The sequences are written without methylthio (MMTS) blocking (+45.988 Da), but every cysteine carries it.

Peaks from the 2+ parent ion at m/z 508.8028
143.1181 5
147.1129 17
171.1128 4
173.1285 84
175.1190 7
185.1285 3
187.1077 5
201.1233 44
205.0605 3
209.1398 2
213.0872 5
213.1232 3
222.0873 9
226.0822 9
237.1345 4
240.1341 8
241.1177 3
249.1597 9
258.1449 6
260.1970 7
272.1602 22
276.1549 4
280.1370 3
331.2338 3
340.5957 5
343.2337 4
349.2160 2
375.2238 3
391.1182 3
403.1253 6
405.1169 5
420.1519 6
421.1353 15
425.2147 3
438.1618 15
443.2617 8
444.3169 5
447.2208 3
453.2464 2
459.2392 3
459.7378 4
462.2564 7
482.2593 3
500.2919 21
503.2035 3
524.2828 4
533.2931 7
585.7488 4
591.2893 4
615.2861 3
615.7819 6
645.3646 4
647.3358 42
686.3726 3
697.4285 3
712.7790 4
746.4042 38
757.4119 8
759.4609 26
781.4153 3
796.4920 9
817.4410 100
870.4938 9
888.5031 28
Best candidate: KESVELALK 0.99
Elemental formula: C45H81N11O15
Precursor error: -0.3 ppm
Intensity explained: 21%
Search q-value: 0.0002
Protein: 17S U2 SnRNP complex component HTATSF1 (Htatsf1, Q8BGC0)
Taxon: Mus musculus
Measured neutral mass: 1015.591 Da
Order not fixed by the main ion series: S3-E5
Ions assigned: 147.1129 y1 +K | 260.1970 y2 +L | 331.2338 y3 +A | 444.3169 y4 +L | 759.4609 y7 +SVE | 888.5031 y8 +E | 258.1449 b2 +KE | 686.3726 b6 | 757.4119 b7 +A | 870.4938 b8 +L | 240.1341 b2-H2O | 241.1177 b2-NH3 | 500.2919 parent-NH3(2+)

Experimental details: The sample material stems from Mus musculus. The study asks how Fgf/Erk signalling inhibition in mouse trophoblast stem cells turns the repressor Erf into a partner of the NCoR1/2 co-repressor complex to drive differentiation. Flag-tagged Erf or Tbl1x was pulled down from nuclear extracts of PD0325901-treated cells and interactors were identified by mass spectrometry. These two runs are Tbl1x-3xFlag pull-downs after PD treatment. Experimental condition: strain: TSGFP trophoblast stem cell line; material: trophoblast stem cells; genotype: Tbl1x-3xFlag overexpression; treatment: PD0325901; dose: 3 µM; extract: anti-FLAG co-immunoprecipitation of nuclear extract, on-bead digest; method: Orbitrap Fusion Lumos. Proteins were cut into peptides with trypsin. Fragmentation by HCD.